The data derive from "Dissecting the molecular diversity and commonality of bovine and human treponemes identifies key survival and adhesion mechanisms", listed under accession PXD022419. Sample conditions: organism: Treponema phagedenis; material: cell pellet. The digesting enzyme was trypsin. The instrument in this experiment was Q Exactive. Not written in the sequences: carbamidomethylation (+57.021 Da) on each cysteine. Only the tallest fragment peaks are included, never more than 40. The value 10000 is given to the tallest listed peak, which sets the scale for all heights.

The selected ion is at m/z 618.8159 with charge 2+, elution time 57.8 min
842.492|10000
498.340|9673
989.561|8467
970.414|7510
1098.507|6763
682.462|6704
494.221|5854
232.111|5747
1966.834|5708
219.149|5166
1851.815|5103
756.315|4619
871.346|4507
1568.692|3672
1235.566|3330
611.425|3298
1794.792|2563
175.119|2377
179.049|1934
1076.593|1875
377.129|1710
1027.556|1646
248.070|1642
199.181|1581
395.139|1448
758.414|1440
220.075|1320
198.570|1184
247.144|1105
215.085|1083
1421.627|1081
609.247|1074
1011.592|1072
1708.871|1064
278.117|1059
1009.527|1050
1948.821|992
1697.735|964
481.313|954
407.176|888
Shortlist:
#1 CSFCAIPLIR (very likely)
Molecular formula: C54H89N15O14S2
Precursor mass error: +1.4 ppm
Explained intensity: 38%
Bonds covered: 7 of 9
Stretches of unproven order: P7-I9
Annotation: 842.492 is y7; 498.340 is y4; 989.561 is y8; 682.462 is y6; 611.425 is y5; 175.119 is y1; 1076.593 is y9; 377.129 is b3-H2O; 248.070 is b2; 395.139 is b3; 220.075 is a2; 481.313 is y4-NH3
Another precursor seems to contribute: FVCVDGPEFDAHKVDFDGMMR, 4+, precursor 618.78. Ions: 247.144 is b2; 407.176 is b3; 494.221 is y4; 609.247 is y5; 756.315 is y6; 871.346 is y7; 970.414 is y8; 1098.507 is y9; 1235.566 is y10; 1421.627 is y12; 1568.692 is y13; 1697.735 is y14; 1794.792 is y15; 1851.815 is y16; 1966.834 is y17